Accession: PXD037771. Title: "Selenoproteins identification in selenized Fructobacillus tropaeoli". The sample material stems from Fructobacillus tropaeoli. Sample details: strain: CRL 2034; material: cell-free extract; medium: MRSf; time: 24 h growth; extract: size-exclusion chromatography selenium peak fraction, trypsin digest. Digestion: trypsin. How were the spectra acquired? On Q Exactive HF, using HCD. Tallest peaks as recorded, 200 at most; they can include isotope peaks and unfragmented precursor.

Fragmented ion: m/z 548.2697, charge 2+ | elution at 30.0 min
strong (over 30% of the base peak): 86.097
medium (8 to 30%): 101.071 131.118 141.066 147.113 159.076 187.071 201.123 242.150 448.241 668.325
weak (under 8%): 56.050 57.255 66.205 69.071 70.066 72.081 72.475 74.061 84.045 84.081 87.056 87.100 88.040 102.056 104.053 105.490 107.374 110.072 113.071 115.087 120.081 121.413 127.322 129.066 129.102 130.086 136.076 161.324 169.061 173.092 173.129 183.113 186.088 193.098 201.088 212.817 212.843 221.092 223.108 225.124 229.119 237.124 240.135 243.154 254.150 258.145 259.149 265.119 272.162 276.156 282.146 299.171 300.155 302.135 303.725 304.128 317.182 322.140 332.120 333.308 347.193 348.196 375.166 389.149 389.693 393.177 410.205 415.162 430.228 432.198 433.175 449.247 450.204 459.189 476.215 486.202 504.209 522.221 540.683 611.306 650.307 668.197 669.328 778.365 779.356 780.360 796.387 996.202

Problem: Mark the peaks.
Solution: 147.113 [y1 +K] | 276.156 [y2 +E] | 347.193 [y3 +A] | 448.241 [y4 +T] | 611.306 [y5 +Y] | 668.325 [y6 +G] | 796.387 [y7 +Q] | 187.071 [b2 +AD] | 300.155 [b3 +L] | 129.102 [y1-H2O] | 130.086 [y1-NH3] | 258.145 [y2-H2O] | 430.228 [y4-H2O] | 779.356 [y7-NH3] | 389.693 [y7-H2O 2+] | 169.061 [b2-H2O] | 282.146 [b3-H2O] | 410.205 [b4-H2O] | 159.076 [a2] | 272.162 [a3] | 173.092 [internal-TA] | 186.088 [internal-QG] | 193.098 [internal-GY-CO] | 201.088 [internal-AE] | 201.123 [internal-DL-CO] | 221.092 [internal-GY] | 229.119 [internal-DL] | 237.124 [internal-YT-CO] | 242.150 [internal-LQ] | 265.119 [internal-YT] | 299.171 [internal-LQG] | 302.135 [internal-TAE] | 304.128 [internal-GYT-H2O] | 322.140 [internal-GYT] | 393.177 [internal-GYTA] | 74.061 [imm. T] | 84.045 [imm. E-H2O] | 84.081 [imm. K-NH3] | 86.097 [imm. L/I] | 88.040 [imm. D] | 101.071 [imm. Q] | 102.056 [imm. E] | 136.076 [imm. Y] | 87.100 [imm. L/I isotope] | 243.154 [internal-LQ isotope] | 259.149 [y2-H2O isotope] | 348.196 [y3 isotope] | 449.247 [y4 isotope] | 669.328 [y6 isotope] | 780.360 [y7-NH3 isotope]

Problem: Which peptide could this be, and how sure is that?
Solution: ADLQGYTAEK (99%)

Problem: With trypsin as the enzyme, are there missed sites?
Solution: The peptide contains none.

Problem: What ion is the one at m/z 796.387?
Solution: Peak at m/z 796.387, assigned y7: the last 7 residues (QGYTAEK), charge 1+.